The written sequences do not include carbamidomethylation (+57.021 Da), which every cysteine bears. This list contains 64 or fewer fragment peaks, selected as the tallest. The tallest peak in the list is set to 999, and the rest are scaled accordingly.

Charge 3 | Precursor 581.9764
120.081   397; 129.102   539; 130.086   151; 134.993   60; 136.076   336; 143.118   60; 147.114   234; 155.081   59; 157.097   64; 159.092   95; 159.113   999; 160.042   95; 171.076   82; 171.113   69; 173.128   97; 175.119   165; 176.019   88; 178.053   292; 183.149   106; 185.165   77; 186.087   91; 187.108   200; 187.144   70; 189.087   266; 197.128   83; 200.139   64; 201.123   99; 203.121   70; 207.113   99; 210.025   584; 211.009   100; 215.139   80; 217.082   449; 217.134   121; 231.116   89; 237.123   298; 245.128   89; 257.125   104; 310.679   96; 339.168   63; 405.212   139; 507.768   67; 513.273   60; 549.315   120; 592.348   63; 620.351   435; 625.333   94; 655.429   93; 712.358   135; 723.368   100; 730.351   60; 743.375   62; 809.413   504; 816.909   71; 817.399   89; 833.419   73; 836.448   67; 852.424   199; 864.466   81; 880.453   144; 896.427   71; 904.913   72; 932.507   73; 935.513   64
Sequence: HILANAPFAPSSVTYR (good, 90%)
Modified residues: none | Chemical formula: C80H122N22O22 | Precursor mass error: -1.7 ppm | Explained intensity: 28% | Observed mass: 1742.907 Da | Order not fixed by the main ion series: H1-N5, P7-F8, S12-Y15
Fragment ions: 120.081 (imm(F)) | 136.076 (imm(Y)) | 175.119 (y1) | 257.125 (int ANA) | 310.679 (b6²⁺) | 405.212 (y7²⁺) | 549.315 (b5) | 620.351 (b6) | 625.333 (y5) | 712.358 (y6) | 809.413 (y7) | 864.466 (b8) | 880.453 (y8) | 935.513 (b9)

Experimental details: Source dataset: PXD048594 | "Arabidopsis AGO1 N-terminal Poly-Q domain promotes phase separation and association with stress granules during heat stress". The sample comes from Arabidopsis thaliana. Sample conditions: material: seedlings, GFP immunoprecipitate. The digesting enzyme was trypsin. MS/MS acquired on Q Exactive Plus.